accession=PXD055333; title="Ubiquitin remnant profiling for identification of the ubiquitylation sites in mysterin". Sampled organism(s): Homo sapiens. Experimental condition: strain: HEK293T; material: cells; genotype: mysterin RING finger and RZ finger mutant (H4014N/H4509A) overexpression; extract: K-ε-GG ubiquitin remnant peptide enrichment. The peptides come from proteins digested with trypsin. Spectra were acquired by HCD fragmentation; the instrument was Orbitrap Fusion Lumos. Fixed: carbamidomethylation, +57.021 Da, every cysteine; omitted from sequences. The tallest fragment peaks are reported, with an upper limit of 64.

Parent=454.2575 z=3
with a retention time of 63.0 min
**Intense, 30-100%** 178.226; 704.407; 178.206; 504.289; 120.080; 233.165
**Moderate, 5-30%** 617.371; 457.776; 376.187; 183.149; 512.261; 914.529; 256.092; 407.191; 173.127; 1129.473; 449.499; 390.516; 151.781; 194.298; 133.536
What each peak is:
  504.289 y3 +SK[GG]R
  617.371 y4 +I
  704.407 y5 +S
  457.776 y7++ +PL
  376.187 b3 +LFD
  233.165 a2
  120.080 immonium F
Possible identities: {"LFDAPLSISK[GG]R": 0.99}
Mods: a diglycine remnant of ubiquitin on K10
Formula: C61H101N17O18
Explained intensity: 46%
Bond coverage: 5 of 10
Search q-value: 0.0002
Precursor neutral mass: 1359.751 Da